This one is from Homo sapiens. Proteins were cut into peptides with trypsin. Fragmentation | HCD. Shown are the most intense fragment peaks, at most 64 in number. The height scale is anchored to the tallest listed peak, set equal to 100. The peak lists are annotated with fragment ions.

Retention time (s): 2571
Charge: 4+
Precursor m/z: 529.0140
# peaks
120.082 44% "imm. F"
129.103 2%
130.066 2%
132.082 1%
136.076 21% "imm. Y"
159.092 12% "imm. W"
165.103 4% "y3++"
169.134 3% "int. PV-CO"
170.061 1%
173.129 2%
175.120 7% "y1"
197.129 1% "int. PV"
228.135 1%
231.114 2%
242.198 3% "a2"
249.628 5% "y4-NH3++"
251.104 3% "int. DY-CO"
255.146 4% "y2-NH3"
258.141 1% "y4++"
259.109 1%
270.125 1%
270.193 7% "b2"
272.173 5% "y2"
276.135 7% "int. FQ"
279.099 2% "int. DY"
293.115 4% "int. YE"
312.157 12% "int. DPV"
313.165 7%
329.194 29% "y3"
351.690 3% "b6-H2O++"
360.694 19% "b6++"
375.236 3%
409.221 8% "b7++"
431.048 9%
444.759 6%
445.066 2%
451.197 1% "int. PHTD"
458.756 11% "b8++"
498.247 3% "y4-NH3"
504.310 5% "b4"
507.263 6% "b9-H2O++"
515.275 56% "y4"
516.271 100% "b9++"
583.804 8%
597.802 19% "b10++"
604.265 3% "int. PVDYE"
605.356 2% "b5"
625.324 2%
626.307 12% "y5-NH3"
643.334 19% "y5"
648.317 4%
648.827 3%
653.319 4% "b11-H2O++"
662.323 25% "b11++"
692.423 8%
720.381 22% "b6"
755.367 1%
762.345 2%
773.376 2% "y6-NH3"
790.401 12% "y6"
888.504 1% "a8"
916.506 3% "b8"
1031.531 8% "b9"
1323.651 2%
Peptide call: RIPHTDPVDYEFQWGPR
Estimated confidence: 0.99
Lower-ranked matches: nothing close
Modified residues: none
Calculated mass: 2112.0177 Da
Mass error: +4.3 ppm
Share of listed intensity explained: 88%
Backbone bonds with an ion: 14 of 16
Source protein: Non-structural maintenance of chromosomes element 3 homolog (NSMCE3, Q96MG7)
Residues: 237-253
Observed mass: 2112.027 Da